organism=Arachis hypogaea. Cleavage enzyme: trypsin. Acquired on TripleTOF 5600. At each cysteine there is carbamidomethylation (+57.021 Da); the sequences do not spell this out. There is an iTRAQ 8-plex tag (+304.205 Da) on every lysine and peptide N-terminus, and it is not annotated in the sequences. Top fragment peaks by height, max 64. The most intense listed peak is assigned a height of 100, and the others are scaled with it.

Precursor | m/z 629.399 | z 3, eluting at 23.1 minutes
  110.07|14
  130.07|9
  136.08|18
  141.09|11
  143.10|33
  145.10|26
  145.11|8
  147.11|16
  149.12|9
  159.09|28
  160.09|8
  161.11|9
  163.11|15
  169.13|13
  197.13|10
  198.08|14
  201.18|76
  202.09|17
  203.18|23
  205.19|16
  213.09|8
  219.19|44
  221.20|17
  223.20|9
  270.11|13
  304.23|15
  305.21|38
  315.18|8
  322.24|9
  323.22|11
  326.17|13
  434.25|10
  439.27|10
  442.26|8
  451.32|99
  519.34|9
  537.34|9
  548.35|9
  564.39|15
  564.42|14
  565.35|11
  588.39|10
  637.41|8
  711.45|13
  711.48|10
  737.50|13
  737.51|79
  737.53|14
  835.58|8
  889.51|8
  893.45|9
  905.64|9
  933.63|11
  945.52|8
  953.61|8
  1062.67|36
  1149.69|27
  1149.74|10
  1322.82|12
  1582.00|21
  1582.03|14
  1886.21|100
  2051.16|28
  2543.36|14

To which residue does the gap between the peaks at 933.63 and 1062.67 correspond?
Gap: 129.04 | Match: glutamate (E) | Residue mass: 129.04

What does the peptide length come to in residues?
8 residues long.

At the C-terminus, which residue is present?
K, that is, lysine.

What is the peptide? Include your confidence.
KPVELFLK 98%

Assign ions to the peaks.
y1 451.32
b1 737.51
b4 1062.67
y2 564.39
internal-PVE 326.17
b6 1322.82
b3 933.63
b5^2 588.39
y7 1149.74
y3 711.48
a3 905.64
y5 953.61

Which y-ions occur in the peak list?
y1, y2, y3, y5 and y7.

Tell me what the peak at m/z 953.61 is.
The annotation at m/z 953.61 is y5, which stands for the last 5 residues (ELFLK), charge 1+.